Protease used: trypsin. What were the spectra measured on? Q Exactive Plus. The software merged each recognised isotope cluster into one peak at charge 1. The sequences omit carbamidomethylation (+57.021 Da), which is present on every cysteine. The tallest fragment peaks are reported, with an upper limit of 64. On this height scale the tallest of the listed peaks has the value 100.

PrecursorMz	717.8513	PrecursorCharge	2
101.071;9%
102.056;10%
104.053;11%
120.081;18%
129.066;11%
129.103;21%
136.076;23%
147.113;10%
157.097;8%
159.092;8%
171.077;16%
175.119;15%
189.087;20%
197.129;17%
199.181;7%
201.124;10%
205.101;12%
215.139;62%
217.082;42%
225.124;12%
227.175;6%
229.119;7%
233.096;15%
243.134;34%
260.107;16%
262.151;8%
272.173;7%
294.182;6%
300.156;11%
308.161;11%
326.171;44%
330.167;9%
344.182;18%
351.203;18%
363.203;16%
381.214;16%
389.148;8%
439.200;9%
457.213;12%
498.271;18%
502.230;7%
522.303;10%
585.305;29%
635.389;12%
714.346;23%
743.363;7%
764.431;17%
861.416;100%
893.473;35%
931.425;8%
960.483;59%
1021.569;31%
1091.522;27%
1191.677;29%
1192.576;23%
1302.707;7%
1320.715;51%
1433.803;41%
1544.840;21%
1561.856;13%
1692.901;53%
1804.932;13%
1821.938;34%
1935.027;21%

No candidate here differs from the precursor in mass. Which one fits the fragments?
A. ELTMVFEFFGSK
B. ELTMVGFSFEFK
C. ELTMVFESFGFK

The answer is ELTMVFESFGFK, option C.

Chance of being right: 0.99
Assigned peaks: 861.416 = y7, 215.139 = a2, 960.483 = y8, 326.171 = b3-H2O, 217.082 = int(ES), 243.134 = b2, 585.305 = y5, 1091.522 = y9, 714.346 = y6, 1192.576 = y10, 129.103 = y1-H2O, 189.087 = int(ES-CO), 120.081 = Imm-F, 498.271 = y4, 344.182 = b3, 351.203 = y3, 233.096 = int(TM), 205.101 = int(TM-CO), 225.124 = b2-H2O, 457.213 = b4-H2O, 104.053 = Imm-M, 147.113 = y1, 102.056 = a1, 439.200 = int(SFGF), 294.182 = y2